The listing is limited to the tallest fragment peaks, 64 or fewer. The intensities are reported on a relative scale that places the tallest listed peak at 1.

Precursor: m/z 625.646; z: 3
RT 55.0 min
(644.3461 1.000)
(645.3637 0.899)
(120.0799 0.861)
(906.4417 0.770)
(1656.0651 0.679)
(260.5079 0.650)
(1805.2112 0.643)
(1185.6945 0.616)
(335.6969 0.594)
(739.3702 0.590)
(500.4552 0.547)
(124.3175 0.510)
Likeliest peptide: KVFSNYMVFDPSVWR
P(correct): 60%
Fragment matches:
F immonium 120.0799
y5 644.3461
b6 739.3702
y7 906.4417

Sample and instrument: The biological source of the sample is Caenorhabditis elegans. Sample details: material: embryos; treatment: heat stress (26 °C); extract: GFP-Trap immunoprecipitation. Cleavage enzyme: trypsin. Recorded with HCD fragmentation (instrument: Orbitrap Exploris 480).